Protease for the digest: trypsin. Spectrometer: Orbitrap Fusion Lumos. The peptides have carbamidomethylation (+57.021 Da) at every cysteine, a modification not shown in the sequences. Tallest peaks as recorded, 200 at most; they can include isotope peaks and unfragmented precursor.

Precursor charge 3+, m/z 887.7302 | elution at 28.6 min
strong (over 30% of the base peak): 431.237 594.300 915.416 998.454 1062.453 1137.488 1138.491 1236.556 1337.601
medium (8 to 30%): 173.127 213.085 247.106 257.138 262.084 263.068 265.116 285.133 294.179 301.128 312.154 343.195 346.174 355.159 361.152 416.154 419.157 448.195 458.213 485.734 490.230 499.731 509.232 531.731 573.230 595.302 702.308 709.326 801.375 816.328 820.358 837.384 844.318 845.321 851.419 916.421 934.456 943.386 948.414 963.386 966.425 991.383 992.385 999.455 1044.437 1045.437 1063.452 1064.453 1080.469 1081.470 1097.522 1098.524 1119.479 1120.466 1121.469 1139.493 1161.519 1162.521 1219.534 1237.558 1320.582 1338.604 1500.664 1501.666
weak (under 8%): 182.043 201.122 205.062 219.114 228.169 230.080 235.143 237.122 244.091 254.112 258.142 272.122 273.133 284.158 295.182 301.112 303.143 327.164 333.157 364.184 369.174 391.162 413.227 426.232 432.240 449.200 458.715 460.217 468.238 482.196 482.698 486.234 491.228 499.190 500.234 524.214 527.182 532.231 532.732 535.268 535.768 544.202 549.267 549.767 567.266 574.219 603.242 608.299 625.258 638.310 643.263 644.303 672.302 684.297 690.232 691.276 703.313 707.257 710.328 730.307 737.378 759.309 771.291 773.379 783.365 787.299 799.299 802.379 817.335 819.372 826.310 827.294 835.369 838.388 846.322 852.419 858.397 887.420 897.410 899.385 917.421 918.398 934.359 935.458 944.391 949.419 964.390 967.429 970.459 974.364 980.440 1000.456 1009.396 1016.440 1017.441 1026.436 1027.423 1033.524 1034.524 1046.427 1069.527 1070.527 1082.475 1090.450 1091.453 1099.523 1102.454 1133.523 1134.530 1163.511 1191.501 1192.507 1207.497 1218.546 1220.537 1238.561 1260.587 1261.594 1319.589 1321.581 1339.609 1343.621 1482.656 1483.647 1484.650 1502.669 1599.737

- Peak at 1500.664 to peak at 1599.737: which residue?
  The residue mass of valine (V) is 99.068, which matches the gap of 99.073.

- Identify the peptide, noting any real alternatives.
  {"VKDM(ox)PDVGGM(ox)VYTVGNEQDYHFK": "very high, 99%"}

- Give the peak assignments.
  294.18 (y2 +FK); 431.24 (y3 +H); 594.30 (y4 +Y); 709.33 (y5 +D); 837.38 (y6 +Q); 966.43 (y7 +E); 1080.47 (y8 +N); 1137.49 (y9 +G); 1236.56 (y10 +V); 1337.60 (y11 +T); 1500.66 (y12 +Y); 1599.74 (y13 +V); 980.44 (y17(2+)); 228.17 (b2 +VK); 343.20 (b3 +D); 490.23 (b4 +M(ox)); 702.31 (b6 +PD); 801.38 (b7 +V); 858.40 (b8 +G); 915.42 (b9 +G); 458.21 (b9(2+)); 1062.45 (b10 +M(ox)); 531.73 (b10(2+)); 1161.52 (b11 +V); 413.23 (y3-18); 819.37 (y6-18); 820.36 (y6-17); 948.41 (y7-18); 1119.48 (y9-18); 1120.47 (y9-17); 1218.55 (y10-18); 1219.53 (y10-17); 1319.59 (y11-18); 1320.58 (y11-17); 1482.66 (y12-18); 1483.65 (y12-17); 426.23 (b4-64); 638.31 (b6-64); 684.30 (b6-18); 737.38 (b7-64); 783.37 (b7-18); 851.42 (b9-64); 897.41 (b9-18); 998.45 (b10-64); 1044.44 (b10-18); 1097.52 (b11-64); 1260.59 (b12-64); 773.38 (a7); 887.42 (a9); 1133.52 (a11); 173.13 (internal TV-28); 201.12 (internal TV); 205.06 (internal GM(ox)); 213.09 (internal PD); 237.12 (internal YT-28); 244.09 (internal NE); 247.11 (internal YT-18); 257.14 (internal HF-28); 258.14 (internal TVG); 262.08 (internal GGM(ox)); 263.07 (internal DM(ox)); 265.12 (internal YT); 272.12 (internal DVG); 273.13 (internal YH-28); 285.13 (internal HF); 301.11 (internal GNE); 301.13 (internal YH); 312.15 (internal PDV); 346.17 (internal VYT-18); 361.15 (internal VGGM(ox)); 364.18 (internal VYT); 369.17 (internal PDVG); 391.16 (internal KDM(ox)); 416.15 (internal DYH); 448.20 (internal YHF); 573.23 (internal PDVGGM(ox)); 295.18 (y2 13C); 432.24 (y3 13C); 449.20 (internal YHF 13C); 458.72 (b9(2+) 13C); 532.23 (b10(2+) 13C); 532.73 (b10(2+) 13C2); 595.30 (y4 13C); 703.31 (b6 13C); 710.33 (y5 13C); 802.38 (b7 13C); 838.39 (y6 13C); 852.42 (b9-64 13C); 916.42 (b9 13C); 917.42 (b9 13C2); 949.42 (y7-18 13C); 967.43 (y7 13C); 999.46 (b10-64 13C); 1000.46 (b10-64 13C2); 1045.44 (b10-18 13C); 1063.45 (b10 13C); 1064.45 (b10 13C2); 1081.47 (y8 13C); 1082.48 (y8 13C2); 1098.52 (b11-64 13C); 1099.52 (b11-64 13C2); 1121.47 (y9-17 13C); 1134.53 (a11 13C); 1138.49 (y9 13C); 1139.49 (y9 13C2); 1162.52 (b11 13C); 1220.54 (y10-17 13C); 1237.56 (y10 13C); 1238.56 (y10 13C2); 1261.59 (b12-64 13C); 1321.58 (y11-17 13C); 1338.60 (y11 13C); 1339.61 (y11 13C2); 1484.65 (y12-17 13C); 1501.67 (y12 13C); 1502.67 (y12 13C2)

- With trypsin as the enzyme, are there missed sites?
  1 in total, after K2.

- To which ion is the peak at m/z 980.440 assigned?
  The m/z 980.440 peak is y17(2+), meaning the last 17 residues (VGGMVYTVGNEQDYHFK), charge 2+.

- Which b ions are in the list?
  b2, b3, b4, b6, b7, b8, b9, b10 and b11.

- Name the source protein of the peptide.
  Arginine--tRNA ligase (argS, A5FND6), residues 341 to 363.